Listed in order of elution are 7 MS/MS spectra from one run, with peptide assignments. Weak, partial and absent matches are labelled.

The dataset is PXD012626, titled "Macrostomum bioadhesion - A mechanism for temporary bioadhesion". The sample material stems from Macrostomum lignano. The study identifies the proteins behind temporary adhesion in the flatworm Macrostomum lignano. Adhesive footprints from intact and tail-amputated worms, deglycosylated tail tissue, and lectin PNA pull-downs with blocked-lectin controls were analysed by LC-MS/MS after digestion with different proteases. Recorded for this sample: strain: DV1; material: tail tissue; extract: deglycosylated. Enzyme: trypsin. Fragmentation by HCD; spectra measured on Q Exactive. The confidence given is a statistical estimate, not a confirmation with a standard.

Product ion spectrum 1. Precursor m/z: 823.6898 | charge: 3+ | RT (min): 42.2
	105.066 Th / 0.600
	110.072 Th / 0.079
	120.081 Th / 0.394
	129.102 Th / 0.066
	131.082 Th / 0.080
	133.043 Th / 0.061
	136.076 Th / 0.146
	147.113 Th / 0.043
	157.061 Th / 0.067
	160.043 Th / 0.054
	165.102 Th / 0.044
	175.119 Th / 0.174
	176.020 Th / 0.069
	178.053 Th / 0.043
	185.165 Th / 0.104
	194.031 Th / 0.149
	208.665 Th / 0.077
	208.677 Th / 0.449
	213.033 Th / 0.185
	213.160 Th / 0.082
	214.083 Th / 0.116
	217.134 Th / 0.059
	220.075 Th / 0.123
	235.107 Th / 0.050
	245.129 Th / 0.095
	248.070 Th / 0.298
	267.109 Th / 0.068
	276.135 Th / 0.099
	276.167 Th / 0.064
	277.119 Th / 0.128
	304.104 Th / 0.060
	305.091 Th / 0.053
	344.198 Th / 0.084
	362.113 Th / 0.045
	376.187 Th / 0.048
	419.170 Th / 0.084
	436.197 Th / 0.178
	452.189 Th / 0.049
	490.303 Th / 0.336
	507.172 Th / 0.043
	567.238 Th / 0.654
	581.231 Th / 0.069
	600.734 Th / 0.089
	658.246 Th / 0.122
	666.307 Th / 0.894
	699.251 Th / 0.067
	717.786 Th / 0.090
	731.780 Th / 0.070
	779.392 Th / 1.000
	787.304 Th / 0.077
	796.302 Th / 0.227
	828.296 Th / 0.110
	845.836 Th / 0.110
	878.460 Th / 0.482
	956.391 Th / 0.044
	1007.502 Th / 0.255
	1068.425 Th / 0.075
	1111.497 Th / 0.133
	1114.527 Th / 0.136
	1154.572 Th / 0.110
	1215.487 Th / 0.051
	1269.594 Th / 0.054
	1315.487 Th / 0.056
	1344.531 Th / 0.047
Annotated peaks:
imm(H)	110.072
imm(F)	120.081
imm(C(cam))	133.043
y1	175.119
VL-28 internal	185.165
VL internal	213.160
a2	220.075
b2	248.070
EH internal	267.109
y2	276.167
FE internal	277.119
b3	305.091
b4	362.113
FEV internal	376.187
y3-17	419.170
y3	436.197
EDDF internal	507.172
y4	567.238
b11^2	600.734
b12^2	658.246
y5	666.307
b7	699.251
b13^2	731.780
y6	779.392
b14-18^2	787.304
b14^2	796.302
b8	828.296
b15^2	845.836
y7	878.460
b9	956.391
y8	1007.502
y19^2	1111.497
y9	1154.572
y10	1269.594
b12	1315.487
Leading candidate: SC[Carbamidomethyl]GGAEHEKEDDFEVLVMC[Carbamidomethyl]TR - 99%
Precursor mass error: +2.8 ppm; Termini: one end was not made by the enzyme

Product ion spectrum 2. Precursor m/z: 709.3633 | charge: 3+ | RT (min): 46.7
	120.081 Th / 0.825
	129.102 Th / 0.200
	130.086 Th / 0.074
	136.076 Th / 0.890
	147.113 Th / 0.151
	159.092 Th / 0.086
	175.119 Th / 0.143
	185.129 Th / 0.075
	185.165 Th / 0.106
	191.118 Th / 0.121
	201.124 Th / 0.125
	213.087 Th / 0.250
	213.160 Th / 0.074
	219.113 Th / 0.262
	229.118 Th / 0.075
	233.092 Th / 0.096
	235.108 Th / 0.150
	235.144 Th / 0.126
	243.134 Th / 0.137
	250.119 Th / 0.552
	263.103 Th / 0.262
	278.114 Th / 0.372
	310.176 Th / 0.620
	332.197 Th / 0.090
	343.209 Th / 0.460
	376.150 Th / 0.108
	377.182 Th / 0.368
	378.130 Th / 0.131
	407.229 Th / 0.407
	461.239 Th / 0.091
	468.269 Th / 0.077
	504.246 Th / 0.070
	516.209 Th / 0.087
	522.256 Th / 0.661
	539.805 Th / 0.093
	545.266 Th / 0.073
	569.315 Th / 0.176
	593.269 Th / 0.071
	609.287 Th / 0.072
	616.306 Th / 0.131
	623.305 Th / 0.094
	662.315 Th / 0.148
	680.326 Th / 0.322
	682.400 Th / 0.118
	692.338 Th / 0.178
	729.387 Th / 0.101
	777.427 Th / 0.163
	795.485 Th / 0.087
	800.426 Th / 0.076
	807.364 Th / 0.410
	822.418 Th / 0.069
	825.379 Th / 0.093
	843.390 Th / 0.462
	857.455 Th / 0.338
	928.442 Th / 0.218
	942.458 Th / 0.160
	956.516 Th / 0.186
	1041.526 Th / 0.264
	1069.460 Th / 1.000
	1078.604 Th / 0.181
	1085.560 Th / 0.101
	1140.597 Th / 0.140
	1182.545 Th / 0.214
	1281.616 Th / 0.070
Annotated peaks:
imm(F)	120.081
imm(Y)	136.076
y1	175.119
y5^2	310.176
y7	777.427
Leading candidate: FGDQEISDKDVISAALYPR via the M+2 peak - 25%; LFAENARMLSFEDRELGK - 5%
The evidence is split between these peptides.

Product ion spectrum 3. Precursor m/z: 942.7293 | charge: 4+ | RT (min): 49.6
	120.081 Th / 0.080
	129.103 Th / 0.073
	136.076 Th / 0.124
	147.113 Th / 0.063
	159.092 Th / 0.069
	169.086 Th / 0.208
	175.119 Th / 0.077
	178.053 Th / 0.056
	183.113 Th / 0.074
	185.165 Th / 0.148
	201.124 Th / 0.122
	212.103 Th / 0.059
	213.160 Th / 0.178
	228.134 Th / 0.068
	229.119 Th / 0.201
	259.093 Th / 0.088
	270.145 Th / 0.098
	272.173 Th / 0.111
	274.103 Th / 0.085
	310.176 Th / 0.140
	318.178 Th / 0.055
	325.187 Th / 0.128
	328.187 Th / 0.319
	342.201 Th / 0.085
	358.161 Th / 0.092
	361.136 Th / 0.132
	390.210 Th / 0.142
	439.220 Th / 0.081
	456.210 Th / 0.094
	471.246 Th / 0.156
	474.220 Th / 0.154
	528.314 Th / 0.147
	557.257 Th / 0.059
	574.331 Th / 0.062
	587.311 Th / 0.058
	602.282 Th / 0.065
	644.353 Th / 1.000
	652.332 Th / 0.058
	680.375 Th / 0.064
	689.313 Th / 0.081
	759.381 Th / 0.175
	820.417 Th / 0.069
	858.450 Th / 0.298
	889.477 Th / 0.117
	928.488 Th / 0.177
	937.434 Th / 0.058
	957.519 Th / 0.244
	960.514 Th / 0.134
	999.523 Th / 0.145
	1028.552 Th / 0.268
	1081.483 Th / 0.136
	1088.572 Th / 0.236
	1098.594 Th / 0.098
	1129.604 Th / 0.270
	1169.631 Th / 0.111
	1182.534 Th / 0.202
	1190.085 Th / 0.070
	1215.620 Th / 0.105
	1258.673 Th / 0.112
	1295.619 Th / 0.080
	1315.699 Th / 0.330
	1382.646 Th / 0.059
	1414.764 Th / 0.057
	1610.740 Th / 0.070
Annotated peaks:
imm(F)	120.081
y1	175.119
y3	390.210
y5	574.331
y8	889.477
y9	960.514
y10	1088.572
y12	1258.673
y13	1315.699
y14	1414.764
Leading candidate: GARPN[Deamidated]VEQC[Carbamidomethyl]RDPAQFRLVEEVGGIQASVEALSQR - 50%; GARPNVEQ[Deamidated]C[Carbamidomethyl]RDPAQFRLVEEVGGIQASVEALSQR - 15%; GARPNVEQC[Carbamidomethyl]RDPAQ[Deamidated]FRLVEEVGGIQASVEALSQR - 15%

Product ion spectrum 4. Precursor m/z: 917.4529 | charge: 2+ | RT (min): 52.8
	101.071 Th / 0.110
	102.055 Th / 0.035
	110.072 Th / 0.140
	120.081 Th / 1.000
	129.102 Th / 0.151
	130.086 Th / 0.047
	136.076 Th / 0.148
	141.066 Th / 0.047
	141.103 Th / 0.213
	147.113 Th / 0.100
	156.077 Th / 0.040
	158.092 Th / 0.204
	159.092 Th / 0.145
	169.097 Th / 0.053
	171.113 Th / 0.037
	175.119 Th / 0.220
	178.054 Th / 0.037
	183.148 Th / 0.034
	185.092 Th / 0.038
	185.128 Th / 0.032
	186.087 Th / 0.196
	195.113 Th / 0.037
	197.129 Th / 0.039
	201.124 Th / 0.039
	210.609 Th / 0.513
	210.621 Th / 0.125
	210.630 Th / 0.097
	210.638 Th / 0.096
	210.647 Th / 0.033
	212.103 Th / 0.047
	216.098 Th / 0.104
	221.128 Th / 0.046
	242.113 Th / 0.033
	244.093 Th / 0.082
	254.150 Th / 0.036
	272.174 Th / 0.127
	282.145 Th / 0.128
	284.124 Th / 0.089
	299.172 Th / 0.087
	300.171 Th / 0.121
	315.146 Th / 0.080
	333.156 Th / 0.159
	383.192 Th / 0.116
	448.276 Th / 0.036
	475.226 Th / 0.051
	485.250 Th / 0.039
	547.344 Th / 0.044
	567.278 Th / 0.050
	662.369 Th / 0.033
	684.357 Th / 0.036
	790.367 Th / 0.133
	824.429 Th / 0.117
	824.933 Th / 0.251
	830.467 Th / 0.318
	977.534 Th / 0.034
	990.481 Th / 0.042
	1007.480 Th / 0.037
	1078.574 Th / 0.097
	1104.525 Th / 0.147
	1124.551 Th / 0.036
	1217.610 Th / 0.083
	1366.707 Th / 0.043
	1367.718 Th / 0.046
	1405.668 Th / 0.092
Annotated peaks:
imm(Q)	101.071
imm(E)	102.055
y1-17	158.092
imm(W)	159.092
y1	175.119
a2	272.174
b2	300.171
y4	475.226
b4	485.250
y7	790.367
y9	990.481
y10	1104.525
y11	1217.610
y13	1405.668
Leading candidate: IWQGMLNTVSEVANDR via the M+1 peak - 99%

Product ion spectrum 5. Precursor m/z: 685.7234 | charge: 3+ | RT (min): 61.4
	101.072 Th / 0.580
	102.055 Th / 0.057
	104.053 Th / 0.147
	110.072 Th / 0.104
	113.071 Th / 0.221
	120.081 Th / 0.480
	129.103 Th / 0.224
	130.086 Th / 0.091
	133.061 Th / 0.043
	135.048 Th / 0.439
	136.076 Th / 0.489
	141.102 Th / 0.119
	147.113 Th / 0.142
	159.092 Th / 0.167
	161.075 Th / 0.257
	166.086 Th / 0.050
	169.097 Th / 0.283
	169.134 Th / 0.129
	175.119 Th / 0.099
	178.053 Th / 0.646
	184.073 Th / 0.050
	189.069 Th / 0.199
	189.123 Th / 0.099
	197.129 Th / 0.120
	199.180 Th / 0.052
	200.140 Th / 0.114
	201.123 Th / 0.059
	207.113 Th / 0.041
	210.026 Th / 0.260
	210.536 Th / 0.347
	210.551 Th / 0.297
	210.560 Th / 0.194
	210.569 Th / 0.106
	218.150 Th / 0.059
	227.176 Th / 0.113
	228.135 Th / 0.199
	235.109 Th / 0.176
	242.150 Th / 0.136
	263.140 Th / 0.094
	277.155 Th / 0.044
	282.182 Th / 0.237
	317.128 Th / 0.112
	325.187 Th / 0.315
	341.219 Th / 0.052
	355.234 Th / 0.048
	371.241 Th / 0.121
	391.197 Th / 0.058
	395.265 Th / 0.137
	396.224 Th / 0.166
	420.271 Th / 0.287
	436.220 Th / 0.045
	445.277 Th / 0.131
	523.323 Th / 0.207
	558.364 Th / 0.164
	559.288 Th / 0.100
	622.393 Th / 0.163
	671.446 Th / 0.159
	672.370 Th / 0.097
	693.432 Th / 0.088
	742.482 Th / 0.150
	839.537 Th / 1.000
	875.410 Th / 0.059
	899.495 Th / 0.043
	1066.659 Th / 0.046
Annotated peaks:
imm(Q)	101.072
imm(M)	104.053
y1-18	129.103
y1-17	130.086
imm(Y)	136.076
y1	147.113
a2	161.075
b2	189.069
y2-18	200.140
y2-17	201.123
y2	218.150
IPA internal	282.182
b3	317.128
QPV internal	325.187
LNI internal	341.219
IIQ internal	355.234
YLN internal	391.197
IPAI internal	395.265
PVQA internal	396.224
y8^2	420.271
y4	445.277
PAIIQ internal	523.323
y5	558.364
PVQAY internal	559.288
PAIIQV internal	622.393
y6	671.446
PVQAYL internal	672.370
y7	742.482
y8	839.537
b8	875.410
y10	1066.659
Leading candidate: GMQPVQAYLNIPAIIQVAK via the M+1 peak - 99%

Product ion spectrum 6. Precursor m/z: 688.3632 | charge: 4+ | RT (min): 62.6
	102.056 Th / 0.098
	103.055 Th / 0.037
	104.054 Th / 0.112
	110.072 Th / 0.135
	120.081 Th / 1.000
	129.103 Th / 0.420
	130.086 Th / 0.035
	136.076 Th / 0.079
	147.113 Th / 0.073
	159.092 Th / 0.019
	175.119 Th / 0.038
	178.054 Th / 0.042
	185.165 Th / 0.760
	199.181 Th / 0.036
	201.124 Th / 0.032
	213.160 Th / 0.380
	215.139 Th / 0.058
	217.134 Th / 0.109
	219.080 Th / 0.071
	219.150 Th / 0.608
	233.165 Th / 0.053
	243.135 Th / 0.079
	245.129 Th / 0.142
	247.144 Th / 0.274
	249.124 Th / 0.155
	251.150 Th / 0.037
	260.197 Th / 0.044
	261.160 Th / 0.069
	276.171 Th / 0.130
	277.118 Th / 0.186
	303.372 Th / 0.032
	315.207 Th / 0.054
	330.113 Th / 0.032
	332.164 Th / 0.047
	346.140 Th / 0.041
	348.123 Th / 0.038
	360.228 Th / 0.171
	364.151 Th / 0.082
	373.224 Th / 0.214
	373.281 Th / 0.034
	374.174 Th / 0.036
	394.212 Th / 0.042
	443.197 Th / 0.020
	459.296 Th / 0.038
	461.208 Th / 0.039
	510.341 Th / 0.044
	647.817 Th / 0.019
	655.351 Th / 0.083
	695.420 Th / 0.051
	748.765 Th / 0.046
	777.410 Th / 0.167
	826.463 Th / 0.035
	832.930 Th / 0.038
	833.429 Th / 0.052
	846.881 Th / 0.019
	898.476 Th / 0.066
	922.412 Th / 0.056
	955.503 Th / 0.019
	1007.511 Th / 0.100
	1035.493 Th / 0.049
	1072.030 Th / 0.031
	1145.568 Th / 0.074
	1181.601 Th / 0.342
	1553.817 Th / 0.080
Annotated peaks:
imm(E)	102.056
imm(M)	104.054
imm(H)	110.072
imm(F)	120.081
y1-18	129.103
y1-17	130.086
y1	147.113
a2	185.165
b2	213.160
LE-28 internal	215.139
PF-28 internal	217.134
SM internal	219.080
FV-28 internal	219.150
IF-28 internal	233.165
LE internal	243.135
PF internal	245.129
FV internal	247.144
FE-28 internal	249.124
HL internal	251.150
y2	260.197
IF internal	261.160
FK internal	276.171
FE internal	277.118
ESM-18 internal	330.113
SML internal	332.164
FES-18 internal	346.140
ESM internal	348.123
b3	360.228
FES internal	364.151
PFK internal	373.224
y3	373.281
MLE internal	374.174
FVF internal	394.212
b4	459.296
ESML internal	461.208
y4	510.341
y11^2	655.351
y6	695.420
y13^2	777.410
y7	826.463
y15^2	898.476
y8	955.503
y17^2	1007.511
y18^2	1072.030
y19^2	1145.568
y10	1181.601
y13	1553.817
Leading candidate: VIFVFESMLEPFKPEEMGQHLIK via the M+2 peak - 99%

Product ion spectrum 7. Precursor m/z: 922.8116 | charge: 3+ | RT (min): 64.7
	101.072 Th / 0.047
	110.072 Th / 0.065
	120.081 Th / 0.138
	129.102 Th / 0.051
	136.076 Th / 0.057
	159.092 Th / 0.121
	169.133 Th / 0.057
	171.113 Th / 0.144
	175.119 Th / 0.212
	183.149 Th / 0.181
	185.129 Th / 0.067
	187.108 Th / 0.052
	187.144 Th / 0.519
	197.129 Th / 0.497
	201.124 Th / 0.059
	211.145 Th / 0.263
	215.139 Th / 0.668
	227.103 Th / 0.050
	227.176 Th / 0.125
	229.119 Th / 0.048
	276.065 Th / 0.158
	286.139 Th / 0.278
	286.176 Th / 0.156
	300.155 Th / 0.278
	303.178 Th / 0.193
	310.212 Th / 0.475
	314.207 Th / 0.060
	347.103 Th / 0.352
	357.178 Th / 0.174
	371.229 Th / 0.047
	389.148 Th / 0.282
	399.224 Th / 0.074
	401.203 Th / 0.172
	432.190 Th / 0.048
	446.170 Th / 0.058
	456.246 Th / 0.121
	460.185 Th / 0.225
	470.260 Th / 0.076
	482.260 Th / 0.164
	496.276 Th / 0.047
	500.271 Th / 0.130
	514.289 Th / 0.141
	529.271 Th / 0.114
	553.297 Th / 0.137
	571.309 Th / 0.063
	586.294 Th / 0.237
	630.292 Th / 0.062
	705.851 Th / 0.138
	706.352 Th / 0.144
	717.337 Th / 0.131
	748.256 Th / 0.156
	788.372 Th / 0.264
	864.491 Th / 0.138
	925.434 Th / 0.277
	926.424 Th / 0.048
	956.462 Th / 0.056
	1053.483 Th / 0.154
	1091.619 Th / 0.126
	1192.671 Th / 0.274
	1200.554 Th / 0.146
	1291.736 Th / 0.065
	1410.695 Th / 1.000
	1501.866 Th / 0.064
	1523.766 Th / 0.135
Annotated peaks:
imm(Q)	101.072
imm(H)	110.072
imm(F)	120.081
VA internal	171.113
y1	175.119
LP-28 internal	183.149
LA internal	185.129
a2	187.144
b2-18	197.129
DL-28 internal	201.124
LP internal	211.145
b2	215.139
PE internal	227.103
LL internal	227.176
DL internal	229.119
C[Carbamidomethyl]D internal	276.065
ADV internal	286.139
TLA internal	286.176
LAD internal	300.155
y2	303.178
b3-18	310.212
AC[Carbamidomethyl]D internal	347.103
ADVA internal	357.178
C[Carbamidomethyl]DL internal	389.148
LADV internal	399.224
TLAD internal	401.203
VAC[Carbamidomethyl]D internal	446.170
AC[Carbamidomethyl]DL internal	460.185
b5-18	496.276
b5	514.289
y4	529.271
y5	586.294
y12^2	705.851
y12^2 isotope	706.352
y6	717.337
y7	788.372
y8	925.434
y16^2	956.462
y9	1053.483
y10	1200.554
y12	1410.695
y13	1523.766
Leading candidate: ITLADVAVAC[Carbamidomethyl]DLLPLFQHAMGPEQR via the M+1 peak - 99%